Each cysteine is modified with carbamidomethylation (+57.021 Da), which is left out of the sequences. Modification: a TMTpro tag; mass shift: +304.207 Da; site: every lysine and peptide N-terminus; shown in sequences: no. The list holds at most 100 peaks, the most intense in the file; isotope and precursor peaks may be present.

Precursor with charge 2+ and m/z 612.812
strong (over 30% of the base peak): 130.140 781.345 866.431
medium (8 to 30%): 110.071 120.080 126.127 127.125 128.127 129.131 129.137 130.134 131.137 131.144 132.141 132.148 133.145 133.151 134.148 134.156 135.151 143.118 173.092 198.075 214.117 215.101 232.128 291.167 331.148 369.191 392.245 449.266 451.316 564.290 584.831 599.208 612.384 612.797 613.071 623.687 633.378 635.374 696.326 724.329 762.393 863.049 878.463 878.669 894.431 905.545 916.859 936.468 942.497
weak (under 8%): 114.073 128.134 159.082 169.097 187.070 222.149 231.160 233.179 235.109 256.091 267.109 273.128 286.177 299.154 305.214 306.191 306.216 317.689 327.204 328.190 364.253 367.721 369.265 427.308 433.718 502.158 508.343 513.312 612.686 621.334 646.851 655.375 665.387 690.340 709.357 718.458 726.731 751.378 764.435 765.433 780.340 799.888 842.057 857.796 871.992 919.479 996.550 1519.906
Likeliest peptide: GSDCGIVNV (99%)
Calculated monoisotopic mass: 1223.6141 Da
Cleavages seen: 6 of 8
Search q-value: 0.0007
Species: Homo sapiens
Specificity: one end was not made by the enzyme
Assigned peaks: y2 = 232.128, b2 = 449.266, b3 = 564.290, b4 = 724.329, b5 = 781.345, b6 = 894.431, y2-H2O = 214.117, y2-NH3 = 215.101, a4 = 696.326, a6 = 866.431, internal IVN = 327.204, whole tag = 305.214, reporter = 126.127, reporter = 127.125, reporter = 128.127, reporter = 128.134, reporter = 129.131, reporter = 129.137, reporter = 130.134, reporter = 130.140, reporter = 131.137, reporter = 131.144, reporter = 132.141, reporter = 132.148, reporter = 133.145, reporter = 133.151, reporter = 134.148, reporter = 134.156, reporter = 135.151

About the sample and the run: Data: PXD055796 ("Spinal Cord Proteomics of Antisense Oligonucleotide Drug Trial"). Source organism: Homo sapiens. Conditions of this sample: run type: fraction series; material: spinal cord tissue; extract: high-pH reversed-phase peptide fraction; fraction: 49. Cleavage enzyme: trypsin. Instrument: Orbitrap Astral, HCD.